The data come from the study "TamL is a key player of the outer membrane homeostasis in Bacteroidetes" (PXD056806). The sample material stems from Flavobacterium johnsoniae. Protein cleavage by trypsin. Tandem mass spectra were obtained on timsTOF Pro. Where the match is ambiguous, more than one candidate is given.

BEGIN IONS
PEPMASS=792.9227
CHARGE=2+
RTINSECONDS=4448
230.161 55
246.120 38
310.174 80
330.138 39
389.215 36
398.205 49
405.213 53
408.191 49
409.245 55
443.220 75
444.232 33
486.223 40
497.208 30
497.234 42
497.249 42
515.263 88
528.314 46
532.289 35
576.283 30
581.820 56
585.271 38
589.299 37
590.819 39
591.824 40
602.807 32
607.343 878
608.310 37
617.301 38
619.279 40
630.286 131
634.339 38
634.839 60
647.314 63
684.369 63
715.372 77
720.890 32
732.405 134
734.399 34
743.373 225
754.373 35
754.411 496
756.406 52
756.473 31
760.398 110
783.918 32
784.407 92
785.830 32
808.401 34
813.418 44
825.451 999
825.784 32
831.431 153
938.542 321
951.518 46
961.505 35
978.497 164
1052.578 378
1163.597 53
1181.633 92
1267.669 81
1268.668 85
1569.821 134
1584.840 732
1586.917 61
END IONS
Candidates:
  FGISQNIAFPTVYK [0.99]
PTMs: none
Chemical formula: C76H113N17O20
Precursor error: -2.5 ppm
Share of listed intensity explained: 77%
Cleavages seen: 9 of 13
Protein: Cobalt-zinc-cadmium resistance protein CzcA (SAMN05444388_1253, A0A1M6Y2J2)
Protein's organism: Flavobacterium johnsoniae
Ions assigned:
310.174 → y2 +YK
409.245 → y3 +V
607.343 → y5 +PT
754.411 → y6 +F
825.451 → y7 +A
938.542 → y8 +I
1052.578 → y9 +N
590.819 → y10²⁺ +Q
1267.669 → y11 +S
634.339 → y11²⁺
405.213 → b4
647.314 → b6 +QN
760.398 → b7 +I
831.431 → b8 +A
978.497 → b9 +F
1163.597 → y10-NH3
581.820 → y10-H2O²⁺
515.263 → b5-H2O
630.286 → b6-NH3
743.373 → b7-NH3
813.418 → b8-H2O
732.405 → a7
783.918 → parent-H2O²⁺
784.407 → parent-NH3²⁺
1584.840 → parent
330.138 → SQN internal
1268.668 → y11 isotope